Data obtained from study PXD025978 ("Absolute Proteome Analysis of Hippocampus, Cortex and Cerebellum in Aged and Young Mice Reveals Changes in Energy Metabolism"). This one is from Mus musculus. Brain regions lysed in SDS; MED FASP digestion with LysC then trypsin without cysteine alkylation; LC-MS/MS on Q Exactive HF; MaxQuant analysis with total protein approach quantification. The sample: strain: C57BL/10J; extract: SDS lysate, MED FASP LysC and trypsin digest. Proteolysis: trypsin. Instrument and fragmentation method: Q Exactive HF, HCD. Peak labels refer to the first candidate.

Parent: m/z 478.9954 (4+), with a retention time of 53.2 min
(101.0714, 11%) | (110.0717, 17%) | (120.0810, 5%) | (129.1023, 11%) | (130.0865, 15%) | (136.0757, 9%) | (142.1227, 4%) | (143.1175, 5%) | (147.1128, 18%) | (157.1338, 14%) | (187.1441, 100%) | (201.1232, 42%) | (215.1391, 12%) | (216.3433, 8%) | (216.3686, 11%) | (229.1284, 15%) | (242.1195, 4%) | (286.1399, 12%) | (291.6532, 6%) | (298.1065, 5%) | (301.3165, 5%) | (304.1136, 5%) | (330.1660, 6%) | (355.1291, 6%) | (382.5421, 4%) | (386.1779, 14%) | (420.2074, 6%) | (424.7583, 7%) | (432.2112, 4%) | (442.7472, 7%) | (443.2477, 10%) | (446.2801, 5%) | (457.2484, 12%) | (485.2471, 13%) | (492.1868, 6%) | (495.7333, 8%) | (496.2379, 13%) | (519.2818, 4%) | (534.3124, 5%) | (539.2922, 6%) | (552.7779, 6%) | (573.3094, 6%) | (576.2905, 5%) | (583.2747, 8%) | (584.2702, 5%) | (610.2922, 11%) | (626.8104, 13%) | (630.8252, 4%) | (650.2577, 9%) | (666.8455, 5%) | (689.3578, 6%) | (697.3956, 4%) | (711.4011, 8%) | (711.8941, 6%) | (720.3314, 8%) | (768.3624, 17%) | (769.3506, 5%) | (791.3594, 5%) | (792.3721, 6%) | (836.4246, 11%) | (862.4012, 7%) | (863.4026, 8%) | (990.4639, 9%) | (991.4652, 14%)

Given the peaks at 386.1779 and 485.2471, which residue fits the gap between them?
The separation is 99.0692, consistent with valine (V) at residue mass 99.0684.

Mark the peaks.
110.0717 → imm H
129.1023 → y1-H2O
130.0865 → y1-NH3
147.1128 → y1
291.6532 → b6++
298.1065 → y2
355.1291 → y3
382.5421 → y10+++
386.1779 → b4
485.2471 → b5
492.1868 → y4
519.2818 → b10++
539.2922 → b16+++
573.3094 → y10++
630.8252 → y11++
650.2577 → y6
711.4011 → b14++
768.3624 → b8

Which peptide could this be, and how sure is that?
- GGDRVPADLRIISAHGC[+47.9847]K | highly likely

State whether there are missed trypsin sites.
2, on the C-terminal side of R4 and R10.